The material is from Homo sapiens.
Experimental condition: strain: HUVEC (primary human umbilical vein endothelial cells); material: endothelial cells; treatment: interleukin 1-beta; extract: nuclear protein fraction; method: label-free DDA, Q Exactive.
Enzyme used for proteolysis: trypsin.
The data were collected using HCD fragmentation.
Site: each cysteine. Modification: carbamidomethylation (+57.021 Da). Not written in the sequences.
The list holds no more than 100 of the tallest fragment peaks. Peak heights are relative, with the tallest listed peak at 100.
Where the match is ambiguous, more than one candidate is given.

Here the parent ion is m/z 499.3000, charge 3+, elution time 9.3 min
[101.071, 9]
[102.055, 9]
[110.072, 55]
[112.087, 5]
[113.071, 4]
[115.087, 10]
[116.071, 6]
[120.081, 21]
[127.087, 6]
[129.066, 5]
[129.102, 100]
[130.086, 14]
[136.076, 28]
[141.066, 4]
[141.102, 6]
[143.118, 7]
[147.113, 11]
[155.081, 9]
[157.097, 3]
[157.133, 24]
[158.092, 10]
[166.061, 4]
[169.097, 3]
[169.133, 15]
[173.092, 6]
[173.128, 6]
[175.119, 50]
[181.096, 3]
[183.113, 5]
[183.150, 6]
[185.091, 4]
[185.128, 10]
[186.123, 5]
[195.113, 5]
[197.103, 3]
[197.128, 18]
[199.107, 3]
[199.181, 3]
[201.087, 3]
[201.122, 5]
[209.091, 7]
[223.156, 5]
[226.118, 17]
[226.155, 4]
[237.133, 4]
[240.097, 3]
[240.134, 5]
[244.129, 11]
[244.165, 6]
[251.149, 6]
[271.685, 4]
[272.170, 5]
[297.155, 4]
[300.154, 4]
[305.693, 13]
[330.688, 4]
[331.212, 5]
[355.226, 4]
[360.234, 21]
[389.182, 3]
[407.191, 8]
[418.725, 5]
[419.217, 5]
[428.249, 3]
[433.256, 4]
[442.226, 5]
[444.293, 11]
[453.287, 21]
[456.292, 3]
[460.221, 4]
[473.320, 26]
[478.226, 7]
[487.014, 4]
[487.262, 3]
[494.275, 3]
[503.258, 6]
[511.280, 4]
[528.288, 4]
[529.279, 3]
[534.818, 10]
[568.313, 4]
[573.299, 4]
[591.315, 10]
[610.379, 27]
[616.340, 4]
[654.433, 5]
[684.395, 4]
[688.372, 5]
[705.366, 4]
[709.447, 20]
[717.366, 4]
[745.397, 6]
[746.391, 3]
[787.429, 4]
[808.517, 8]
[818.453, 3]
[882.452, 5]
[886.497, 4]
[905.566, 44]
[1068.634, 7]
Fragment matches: y1 +R (175.119), y3 +GK (360.234), y4 +I (473.320), y5 +H (610.379), y5++ (305.693), y6 +V (709.447), y6++ (355.226), y7 +V (808.517), y8 +P (905.566), y8++ (453.287), y9 +Y (1068.634), y9++ (534.818), b2 +LA (185.128), b3 +D (300.154), b4 +K (428.249), b5 +Y (591.315), b6 +P (688.372), b7 +V (787.429), b8 +V (886.497), y1-NH3 (158.092), y4-NH3 (456.292), b5-H2O (573.299), a2 (157.133), int(PV-CO) (169.133), int(GK) (186.123), int(PV) (197.128), int(HI-CO) (223.156), int(VH) (237.133), int(DK) (244.129), int(HI) (251.149), int(DKY) (407.191), int(PVVH) (433.256), int(ADKY) (478.226), imm H (110.072), imm R-NH3 (112.087), imm Y (136.076)
First choice: LADKYPVVHIGKR, probability 90%
Mods: none | Calculated monoisotopic mass: 1494.8671 Da | Error: +7.4 ppm | Share of listed intensity explained: 53% | Bond coverage: 10 of 12 | Precursor neutral mass: 1494.878 Da | Order not shown by the fragments: L1-A2, G11-K12